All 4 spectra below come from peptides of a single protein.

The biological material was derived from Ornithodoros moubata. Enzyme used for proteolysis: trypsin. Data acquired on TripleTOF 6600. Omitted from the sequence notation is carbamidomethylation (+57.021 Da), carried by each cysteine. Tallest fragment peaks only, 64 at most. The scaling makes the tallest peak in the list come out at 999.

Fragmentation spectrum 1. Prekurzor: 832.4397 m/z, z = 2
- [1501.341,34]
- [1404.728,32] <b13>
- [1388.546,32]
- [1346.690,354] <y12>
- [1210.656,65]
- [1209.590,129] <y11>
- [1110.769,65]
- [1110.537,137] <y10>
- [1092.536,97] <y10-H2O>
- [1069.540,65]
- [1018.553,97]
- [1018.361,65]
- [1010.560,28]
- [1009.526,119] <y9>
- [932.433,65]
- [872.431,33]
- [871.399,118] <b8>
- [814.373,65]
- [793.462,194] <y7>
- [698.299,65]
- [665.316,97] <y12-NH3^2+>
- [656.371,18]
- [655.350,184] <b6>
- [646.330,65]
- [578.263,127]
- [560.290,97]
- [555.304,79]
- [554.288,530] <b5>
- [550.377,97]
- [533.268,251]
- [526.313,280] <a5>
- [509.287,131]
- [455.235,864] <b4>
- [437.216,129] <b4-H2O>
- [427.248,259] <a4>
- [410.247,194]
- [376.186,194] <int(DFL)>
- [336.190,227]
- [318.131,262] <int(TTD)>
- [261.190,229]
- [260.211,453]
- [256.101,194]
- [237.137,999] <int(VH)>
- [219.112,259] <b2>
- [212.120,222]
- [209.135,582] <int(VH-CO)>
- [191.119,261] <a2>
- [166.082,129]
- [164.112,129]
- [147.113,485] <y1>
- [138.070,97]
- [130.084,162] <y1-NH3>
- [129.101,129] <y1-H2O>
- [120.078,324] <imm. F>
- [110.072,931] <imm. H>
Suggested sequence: FAVHVTTDFLGTDLK
How sure: very strong

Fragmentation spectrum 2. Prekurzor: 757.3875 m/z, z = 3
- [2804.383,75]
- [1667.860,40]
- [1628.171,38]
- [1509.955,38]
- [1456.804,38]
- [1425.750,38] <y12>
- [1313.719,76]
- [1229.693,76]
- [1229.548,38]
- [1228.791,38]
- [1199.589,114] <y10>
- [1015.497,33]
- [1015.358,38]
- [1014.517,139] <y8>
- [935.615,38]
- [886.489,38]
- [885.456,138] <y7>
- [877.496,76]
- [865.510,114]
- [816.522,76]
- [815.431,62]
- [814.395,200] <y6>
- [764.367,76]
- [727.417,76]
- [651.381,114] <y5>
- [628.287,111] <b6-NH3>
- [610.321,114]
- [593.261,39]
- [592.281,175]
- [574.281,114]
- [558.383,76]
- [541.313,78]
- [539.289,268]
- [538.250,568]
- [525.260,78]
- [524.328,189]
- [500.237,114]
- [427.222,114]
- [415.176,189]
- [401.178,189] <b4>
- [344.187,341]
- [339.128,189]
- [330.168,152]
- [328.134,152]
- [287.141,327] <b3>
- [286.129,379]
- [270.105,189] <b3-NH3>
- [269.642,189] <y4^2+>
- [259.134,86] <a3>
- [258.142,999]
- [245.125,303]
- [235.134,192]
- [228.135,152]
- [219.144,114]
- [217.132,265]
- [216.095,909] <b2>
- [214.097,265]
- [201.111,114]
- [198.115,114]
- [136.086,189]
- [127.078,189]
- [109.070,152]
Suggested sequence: TNANPFVTLLNAEAYLPHER
How sure: very strong

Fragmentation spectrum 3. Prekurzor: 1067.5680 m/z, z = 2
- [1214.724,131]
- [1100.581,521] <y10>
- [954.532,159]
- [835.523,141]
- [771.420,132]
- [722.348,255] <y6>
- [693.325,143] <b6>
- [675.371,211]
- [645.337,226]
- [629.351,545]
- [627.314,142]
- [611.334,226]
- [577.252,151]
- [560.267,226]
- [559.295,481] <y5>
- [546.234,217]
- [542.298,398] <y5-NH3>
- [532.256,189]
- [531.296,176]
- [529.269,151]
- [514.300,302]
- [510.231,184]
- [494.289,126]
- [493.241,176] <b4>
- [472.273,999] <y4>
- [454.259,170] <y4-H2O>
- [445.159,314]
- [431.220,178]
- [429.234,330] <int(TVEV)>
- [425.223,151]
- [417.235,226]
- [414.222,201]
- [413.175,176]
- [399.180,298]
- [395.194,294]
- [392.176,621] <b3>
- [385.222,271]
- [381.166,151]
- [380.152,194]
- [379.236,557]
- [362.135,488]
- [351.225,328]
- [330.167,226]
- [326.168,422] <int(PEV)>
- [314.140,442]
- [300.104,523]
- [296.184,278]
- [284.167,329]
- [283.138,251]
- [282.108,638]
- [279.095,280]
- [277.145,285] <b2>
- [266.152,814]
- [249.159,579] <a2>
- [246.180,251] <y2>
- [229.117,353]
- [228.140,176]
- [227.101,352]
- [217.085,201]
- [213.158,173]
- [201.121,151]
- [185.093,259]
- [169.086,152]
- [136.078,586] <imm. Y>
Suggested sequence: LYDTTVEVLPPALYSPEVK
How sure: very strong

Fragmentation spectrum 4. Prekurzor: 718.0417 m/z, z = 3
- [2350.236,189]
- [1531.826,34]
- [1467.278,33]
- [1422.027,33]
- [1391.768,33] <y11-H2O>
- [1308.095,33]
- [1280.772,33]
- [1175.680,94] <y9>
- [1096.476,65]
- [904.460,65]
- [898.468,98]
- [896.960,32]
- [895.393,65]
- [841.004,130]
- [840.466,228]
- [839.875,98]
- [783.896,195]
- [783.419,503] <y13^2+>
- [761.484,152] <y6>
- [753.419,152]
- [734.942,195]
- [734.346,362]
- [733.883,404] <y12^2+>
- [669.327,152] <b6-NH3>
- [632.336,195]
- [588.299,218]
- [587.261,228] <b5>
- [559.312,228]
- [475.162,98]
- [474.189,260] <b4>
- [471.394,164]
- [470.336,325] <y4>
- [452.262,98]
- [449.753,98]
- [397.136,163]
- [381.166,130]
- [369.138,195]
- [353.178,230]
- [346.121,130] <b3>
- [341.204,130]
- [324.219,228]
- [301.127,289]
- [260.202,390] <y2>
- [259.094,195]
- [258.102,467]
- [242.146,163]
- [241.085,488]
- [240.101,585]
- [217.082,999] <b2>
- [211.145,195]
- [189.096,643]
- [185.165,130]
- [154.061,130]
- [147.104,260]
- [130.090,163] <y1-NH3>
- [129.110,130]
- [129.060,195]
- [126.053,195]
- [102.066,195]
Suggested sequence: SEEQLVGFSNYHYKPLLK
How sure: very strong

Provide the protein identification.
Cystatin-2 (A0A1Z5L5T0).

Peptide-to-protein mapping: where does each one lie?
FAVHVTTDFLGTDLK (200-214), SEEQLVGFSNYHYKPLLK (268-285), TNANPFVTLLNAEAYLPHER (373-392), LYDTTVEVLPPALYSPEVK (486-504).

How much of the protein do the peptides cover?
They cover 72 of 794 residues (9%).